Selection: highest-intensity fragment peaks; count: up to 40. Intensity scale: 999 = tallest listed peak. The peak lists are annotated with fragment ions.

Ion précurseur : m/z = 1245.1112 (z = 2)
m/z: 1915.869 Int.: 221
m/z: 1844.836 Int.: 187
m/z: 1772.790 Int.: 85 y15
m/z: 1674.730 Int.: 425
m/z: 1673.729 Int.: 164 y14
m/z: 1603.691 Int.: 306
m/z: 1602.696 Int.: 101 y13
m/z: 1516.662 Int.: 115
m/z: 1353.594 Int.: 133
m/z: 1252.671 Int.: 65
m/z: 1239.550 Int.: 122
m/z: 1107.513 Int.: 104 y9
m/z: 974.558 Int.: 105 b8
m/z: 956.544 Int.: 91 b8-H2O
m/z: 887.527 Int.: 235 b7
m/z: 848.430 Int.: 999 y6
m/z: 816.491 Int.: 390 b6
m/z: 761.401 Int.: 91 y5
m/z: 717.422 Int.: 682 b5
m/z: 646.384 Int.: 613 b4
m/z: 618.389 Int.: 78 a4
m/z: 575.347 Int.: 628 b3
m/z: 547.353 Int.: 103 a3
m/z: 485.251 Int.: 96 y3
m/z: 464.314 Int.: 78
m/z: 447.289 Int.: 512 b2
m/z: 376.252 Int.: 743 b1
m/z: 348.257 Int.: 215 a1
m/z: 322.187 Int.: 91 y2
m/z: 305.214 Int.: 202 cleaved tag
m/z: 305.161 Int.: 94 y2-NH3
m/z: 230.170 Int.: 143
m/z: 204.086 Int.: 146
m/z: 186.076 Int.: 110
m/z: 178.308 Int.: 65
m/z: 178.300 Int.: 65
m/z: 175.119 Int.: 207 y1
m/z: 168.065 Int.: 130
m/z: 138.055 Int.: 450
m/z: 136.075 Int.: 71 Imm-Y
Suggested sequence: [TMTpro]-AAQAAVASYNMGSDSLYYFR
Estimated confidence: 99%
Mods: a TMTpro tag on the N-terminus
Molecular formula: C105[13C]7H166N26[15N]2O34S
Mass error: +2.4 ppm
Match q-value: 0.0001
Protein's organism: Mus musculus

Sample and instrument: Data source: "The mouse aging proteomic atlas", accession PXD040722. The specimen is from Mus musculus. Enzymatic digestion was performed using trypsin. MS instrument: Orbitrap Fusion Lumos.